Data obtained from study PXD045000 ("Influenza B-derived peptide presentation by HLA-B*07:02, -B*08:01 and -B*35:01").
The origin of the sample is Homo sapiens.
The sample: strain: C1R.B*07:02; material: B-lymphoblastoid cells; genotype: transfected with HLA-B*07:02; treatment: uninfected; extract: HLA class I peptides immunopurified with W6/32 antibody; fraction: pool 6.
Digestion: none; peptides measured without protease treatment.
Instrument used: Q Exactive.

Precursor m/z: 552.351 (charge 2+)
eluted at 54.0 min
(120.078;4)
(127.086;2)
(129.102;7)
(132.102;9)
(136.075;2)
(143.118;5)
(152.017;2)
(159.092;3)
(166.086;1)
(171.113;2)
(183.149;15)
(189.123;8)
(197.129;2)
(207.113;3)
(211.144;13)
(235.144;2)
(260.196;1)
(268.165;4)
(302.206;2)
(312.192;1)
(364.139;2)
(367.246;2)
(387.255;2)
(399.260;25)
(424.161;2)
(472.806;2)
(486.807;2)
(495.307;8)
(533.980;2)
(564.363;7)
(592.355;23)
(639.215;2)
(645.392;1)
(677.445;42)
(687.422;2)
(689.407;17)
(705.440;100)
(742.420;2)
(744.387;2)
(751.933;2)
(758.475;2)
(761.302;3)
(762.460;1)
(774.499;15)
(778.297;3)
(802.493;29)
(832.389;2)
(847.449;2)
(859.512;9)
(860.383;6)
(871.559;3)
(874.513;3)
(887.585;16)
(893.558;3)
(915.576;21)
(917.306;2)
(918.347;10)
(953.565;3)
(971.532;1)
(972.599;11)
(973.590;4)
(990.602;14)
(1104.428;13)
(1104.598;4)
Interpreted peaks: 705.44 -> b6 | 677.45 -> a6 | 802.49 -> b7 | 399.26 -> y4 | 592.36 -> b5 | 915.58 -> b8 | 689.41 -> internal-PRQPLP | 887.59 -> a8 | 183.15 -> a2 | 774.50 -> a7 | 990.60 -> y9 | 211.14 -> b2 | 972.60 -> b9 | 132.10 -> y1 | 495.31 -> b4 | 189.12 -> y2 | 564.36 -> a5 | 973.59 -> y9-NH3 | 268.17 -> internal-PLG | 893.56 -> y8 | 302.21 -> y3 | 486.81 -> b9^2 | 367.25 -> b3 | 171.11 -> y2-H2O
ID: LPRQPLPLGI (prob. 99%)
Chemical formula: C52H90N14O12 | Calculated mass: 1102.6863 Da | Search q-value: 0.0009 | From protein: Paralemmin-1 (PALM, O75781) | Protein positions: 194-203 | Taxon: Homo sapiens | Neutral mass: 1102.687 Da | Residues the ladder does not order: none